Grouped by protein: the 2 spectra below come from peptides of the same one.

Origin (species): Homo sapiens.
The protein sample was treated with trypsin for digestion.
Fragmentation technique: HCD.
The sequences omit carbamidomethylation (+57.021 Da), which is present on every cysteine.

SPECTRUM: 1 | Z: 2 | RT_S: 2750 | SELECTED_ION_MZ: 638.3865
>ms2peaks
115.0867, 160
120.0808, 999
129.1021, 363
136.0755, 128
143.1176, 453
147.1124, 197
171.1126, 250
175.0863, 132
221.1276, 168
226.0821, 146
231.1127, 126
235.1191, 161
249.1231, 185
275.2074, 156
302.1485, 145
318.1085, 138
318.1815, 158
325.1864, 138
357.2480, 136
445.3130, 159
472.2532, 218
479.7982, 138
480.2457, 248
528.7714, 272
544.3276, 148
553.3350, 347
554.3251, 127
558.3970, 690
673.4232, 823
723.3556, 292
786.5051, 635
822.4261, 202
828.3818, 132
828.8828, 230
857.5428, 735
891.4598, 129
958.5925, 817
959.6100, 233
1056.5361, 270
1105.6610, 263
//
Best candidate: GLFTAIN(deam)LGLKK 99%
What each peak is:
Imm-F: 120.0808
y1-H2O: 129.1021
a2: 143.1176
y1: 147.1124
b2: 171.1126
internal-FT-CO: 221.1276
internal-FT-H2O: 231.1127
internal-FT: 249.1231
y2: 275.2074
b3: 318.1815
y4: 445.3130
b5-H2O: 472.2532
y9²⁺: 479.7982
y10-H2O²⁺: 544.3276
y10²⁺: 553.3350
y5: 558.3970
y6: 673.4232
y7: 786.5051
y8: 857.5428
y9: 958.5925
y10: 1105.6610

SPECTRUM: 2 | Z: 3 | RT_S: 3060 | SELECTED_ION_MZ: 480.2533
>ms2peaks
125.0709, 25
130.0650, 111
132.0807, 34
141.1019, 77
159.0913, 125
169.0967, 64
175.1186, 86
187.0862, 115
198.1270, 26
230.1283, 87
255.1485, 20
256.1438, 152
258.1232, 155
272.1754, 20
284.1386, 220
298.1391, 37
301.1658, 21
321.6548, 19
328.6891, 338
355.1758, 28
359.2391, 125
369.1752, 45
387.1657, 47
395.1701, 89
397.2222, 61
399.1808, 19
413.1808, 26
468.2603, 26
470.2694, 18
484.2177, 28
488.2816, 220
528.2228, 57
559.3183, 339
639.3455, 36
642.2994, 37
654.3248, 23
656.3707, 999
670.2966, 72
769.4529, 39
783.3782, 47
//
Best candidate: AWEPWLPAEALR 99%
What each peak is:
internal-PA-CO: 141.1019
Imm-W: 159.0913
internal-PA: 169.0967
y1: 175.1186
a2: 230.1283
internal-PW-CO: 256.1438
b2: 258.1232
internal-PW: 284.1386
internal-PAE: 298.1391
y6²⁺: 328.6891
y3: 359.2391
internal-PAEA: 369.1752
b3: 387.1657
internal-WEP-H2O: 395.1701
internal-PWL: 397.2222
internal-WEP: 413.1808
internal-WLPA: 468.2603
y4-H2O: 470.2694
b4: 484.2177
y4: 488.2816
y5: 559.3183
y6-NH3: 639.3455
a5: 642.2994
y6: 656.3707
b5: 670.2966
y7: 769.4529
b6: 783.3782

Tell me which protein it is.
Sphingomyelin phosphodiesterase (SMPD1, P17405).

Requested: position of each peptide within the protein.
GLFTAINLGLKK (96-107), AWEPWLPAEALR (350-361).

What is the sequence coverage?
Covered residues: 24/631 (4%).